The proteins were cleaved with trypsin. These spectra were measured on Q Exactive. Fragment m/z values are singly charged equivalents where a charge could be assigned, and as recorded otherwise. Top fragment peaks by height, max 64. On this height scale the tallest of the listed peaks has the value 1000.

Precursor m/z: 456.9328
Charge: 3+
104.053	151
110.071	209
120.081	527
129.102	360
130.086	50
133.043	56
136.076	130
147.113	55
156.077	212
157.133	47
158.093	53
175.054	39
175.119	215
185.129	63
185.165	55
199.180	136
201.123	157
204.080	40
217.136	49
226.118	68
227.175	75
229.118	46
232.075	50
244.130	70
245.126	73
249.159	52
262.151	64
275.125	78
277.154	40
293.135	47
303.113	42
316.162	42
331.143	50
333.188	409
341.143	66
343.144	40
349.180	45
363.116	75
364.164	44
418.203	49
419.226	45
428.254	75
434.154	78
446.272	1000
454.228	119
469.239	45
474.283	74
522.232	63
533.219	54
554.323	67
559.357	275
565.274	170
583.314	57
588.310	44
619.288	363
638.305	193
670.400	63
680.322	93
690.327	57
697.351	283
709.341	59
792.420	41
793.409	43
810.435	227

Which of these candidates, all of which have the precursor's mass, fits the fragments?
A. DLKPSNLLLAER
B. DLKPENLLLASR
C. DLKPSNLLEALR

Candidate B, DLKPENLLLASR. Match counts for b and y ions: 2 for A, 11 for B and 2 for C.

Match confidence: very high
Explained peaks: y4+ (446.272), y3+ (333.188), b6+ (697.351), y5+ (559.357), b7+ (810.435), y1+ (175.119), a2+ (201.123), internal-LL-CO (199.180), internal-PENL (454.228), b6-NH3+ (680.322), internal-LL (227.175), y2-NH3+ (245.126), b10++ (554.323), internal-PEN (341.143), y2+ (262.151), internal-LA (185.129), b5+ (583.314), y1-NH3+ (158.093), internal-LA-CO (157.133), b2+ (229.118), internal-KPEN (469.239), b6++ (349.180), b7-NH3+ (793.409), y3-NH3+ (316.162), b7-H2O+ (792.420)